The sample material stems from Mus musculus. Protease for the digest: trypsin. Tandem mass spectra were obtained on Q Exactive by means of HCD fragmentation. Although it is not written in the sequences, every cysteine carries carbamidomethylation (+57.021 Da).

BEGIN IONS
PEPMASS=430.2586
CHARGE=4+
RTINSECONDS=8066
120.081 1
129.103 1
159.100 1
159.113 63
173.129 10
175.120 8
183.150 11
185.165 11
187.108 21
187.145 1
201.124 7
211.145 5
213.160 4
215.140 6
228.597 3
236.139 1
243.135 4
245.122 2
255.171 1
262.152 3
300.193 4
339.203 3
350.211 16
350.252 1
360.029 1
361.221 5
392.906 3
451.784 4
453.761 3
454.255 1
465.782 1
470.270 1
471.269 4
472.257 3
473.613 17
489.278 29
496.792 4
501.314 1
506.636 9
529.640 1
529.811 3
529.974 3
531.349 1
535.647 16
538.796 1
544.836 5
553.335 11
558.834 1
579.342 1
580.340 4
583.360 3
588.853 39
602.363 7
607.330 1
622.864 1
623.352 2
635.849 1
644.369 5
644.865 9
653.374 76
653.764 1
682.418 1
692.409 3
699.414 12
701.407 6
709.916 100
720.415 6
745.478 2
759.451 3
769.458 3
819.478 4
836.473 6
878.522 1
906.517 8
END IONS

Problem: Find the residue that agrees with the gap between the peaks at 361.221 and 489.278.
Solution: The two peaks differ by 128.057; this matches glutamine (Q), residue mass 128.059.

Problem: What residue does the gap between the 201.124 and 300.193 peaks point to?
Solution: The peaks are 99.069 apart, matching valine (V) with residue mass 99.068.

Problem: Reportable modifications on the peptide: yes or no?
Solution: No, there is none to report.

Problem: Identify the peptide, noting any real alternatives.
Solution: ISVLEALRHPIQVSR [99%]

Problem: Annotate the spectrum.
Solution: 159.113 (internal SV-CO); 173.129 (a2); 175.120 (y1); 183.150 (internal PI-CO); 185.165 (internal VL-CO); 187.108 (internal SV); 201.124 (b2); 211.145 (internal PI); 213.160 (internal VL); 215.140 (internal LE-CO); 236.139 (y4-H2O++); 243.135 (internal LE); 245.122 (y2-NH3); 262.152 (y2); 300.193 (b3); 339.203 (internal PIQ); 350.211 (y6++); 361.221 (y3); 392.906 (y10+++); 470.270 (internal EALR); 471.269 (y4-H2O); 472.257 (y4-NH3); 473.613 (y12+++); 489.278 (y4); 496.792 (y8++); 506.636 (y13+++); 535.647 (y14+++); 553.335 (y9++); 558.834 (b10++); 580.340 (y10-NH3++); 588.853 (y10++); 602.363 (y5); 644.369 (y11-H2O++); 644.865 (y11-NH3++); 653.374 (y11++); 699.414 (y6); 701.407 (y12-NH3++); 709.916 (y12++); 759.451 (y13++); 836.473 (y7)

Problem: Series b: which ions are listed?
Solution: b2, b3 and b10.